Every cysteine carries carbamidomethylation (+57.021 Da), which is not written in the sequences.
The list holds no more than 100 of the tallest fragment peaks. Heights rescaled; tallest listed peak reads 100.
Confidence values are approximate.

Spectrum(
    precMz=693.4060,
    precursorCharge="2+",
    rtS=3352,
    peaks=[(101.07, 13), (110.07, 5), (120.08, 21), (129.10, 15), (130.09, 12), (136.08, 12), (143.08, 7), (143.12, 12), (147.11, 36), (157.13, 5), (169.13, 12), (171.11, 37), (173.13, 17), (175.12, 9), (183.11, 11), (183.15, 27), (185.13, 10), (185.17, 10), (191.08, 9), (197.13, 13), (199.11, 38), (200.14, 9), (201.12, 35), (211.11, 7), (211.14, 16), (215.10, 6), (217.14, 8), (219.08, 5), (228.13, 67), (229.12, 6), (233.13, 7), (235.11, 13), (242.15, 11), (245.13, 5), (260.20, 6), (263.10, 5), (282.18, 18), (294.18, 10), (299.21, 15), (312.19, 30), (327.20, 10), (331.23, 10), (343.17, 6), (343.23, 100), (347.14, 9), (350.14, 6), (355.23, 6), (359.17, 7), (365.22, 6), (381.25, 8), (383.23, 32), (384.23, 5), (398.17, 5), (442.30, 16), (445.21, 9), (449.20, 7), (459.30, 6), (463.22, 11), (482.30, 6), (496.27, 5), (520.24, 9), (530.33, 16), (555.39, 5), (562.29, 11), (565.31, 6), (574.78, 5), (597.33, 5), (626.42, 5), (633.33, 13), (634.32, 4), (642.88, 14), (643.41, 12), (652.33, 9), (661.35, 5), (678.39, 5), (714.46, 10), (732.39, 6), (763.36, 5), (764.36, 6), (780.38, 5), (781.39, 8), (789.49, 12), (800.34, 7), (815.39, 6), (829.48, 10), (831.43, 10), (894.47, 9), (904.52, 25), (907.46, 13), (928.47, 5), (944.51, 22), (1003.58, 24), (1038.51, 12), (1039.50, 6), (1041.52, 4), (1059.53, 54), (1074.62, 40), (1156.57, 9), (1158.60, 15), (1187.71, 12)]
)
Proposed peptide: TPIAVDYAIVPVK
Confidence: 99%
Modifications: none
Calculated monoisotopic mass: 1384.7966 Da
Precursor mass error: +0.6 ppm
Share of listed intensity explained: 44%
Bond coverage: 11 of 12
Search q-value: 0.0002
Protein match: Peptidoglycan-recognition protein (PSYICH_LOCUS11246, A0A9P0D1I8)
Protein positions: 41-53
Residues whose order the peaks leave open: P11-V12
Annotated peaks:
129.10 y1-H2O
130.09 y1-NH3
136.08 imm Y
147.11 y1
171.11 a2
199.11 b2
282.18 internal PIA
294.18 b3-H2O
312.19 b3
343.23 y3
350.14 internal DYA
355.23 a4
365.22 b4-H2O
381.25 internal PIAV
383.23 b4
442.30 y4
449.20 internal AVDY
463.22 internal DYAI
482.30 b5
496.27 internal PIAVD
555.39 y5
597.33 b6
626.42 y6
642.88 y12++
789.49 y7
831.43 b8
904.52 y8
944.51 b9
1003.58 y9
1074.62 y10
1187.71 y11
Looks chimeric with: GGLVDDDALAQALK (2+), giving b3 228.13, y2 260.20, b4 327.20, y3 331.23, y4 459.30, y5 530.33, y7 714.46, y8 829.48, y10 1059.53, y11 1158.60

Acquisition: Origin (species): Psylliodes chrysocephalus. Sample details: material: whole body, adult females (pool of 4). The sample was digested using trypsin. Fragmentation by HCD; spectra measured on Q Exactive.